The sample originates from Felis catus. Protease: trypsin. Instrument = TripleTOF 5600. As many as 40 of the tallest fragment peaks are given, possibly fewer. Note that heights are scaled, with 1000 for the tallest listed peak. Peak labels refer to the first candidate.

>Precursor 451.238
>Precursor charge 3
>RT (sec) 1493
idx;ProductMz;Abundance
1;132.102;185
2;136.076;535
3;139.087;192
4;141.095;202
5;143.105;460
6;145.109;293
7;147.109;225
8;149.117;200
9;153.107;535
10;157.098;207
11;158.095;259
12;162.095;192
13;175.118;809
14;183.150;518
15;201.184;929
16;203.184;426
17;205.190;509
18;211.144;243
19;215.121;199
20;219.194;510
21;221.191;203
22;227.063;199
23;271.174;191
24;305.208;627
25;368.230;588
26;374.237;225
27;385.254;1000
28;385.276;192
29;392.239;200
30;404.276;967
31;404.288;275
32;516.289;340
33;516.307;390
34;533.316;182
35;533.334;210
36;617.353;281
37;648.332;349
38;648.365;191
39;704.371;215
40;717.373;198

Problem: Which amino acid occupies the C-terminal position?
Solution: R, that is, arginine.

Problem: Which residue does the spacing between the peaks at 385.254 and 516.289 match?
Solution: Taking the difference yields 131.035, in agreement with methionine (M), residue mass 131.040.

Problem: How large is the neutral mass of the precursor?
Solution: The value is 1350.692 Da, the product of (m/z − 1.00728) and 3.

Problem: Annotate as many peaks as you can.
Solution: [(385.254, "y3"), (404.276, "b1"), (175.118, "y1"), (305.208, "cleaved tag"), (368.230, "y3-NH3"), (516.289, "y4"), (617.353, "y5"), (158.095, "y1-NH3"), (704.371, "y6"), (717.373, "b4-H2O"), (271.174, "y2-NH3"), (533.316, "b2")]

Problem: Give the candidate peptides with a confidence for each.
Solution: [iTRAQ8plex]-VEDSTMPIR (prob. 99%)

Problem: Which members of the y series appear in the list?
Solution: y1, y3, y4, y5 and y6.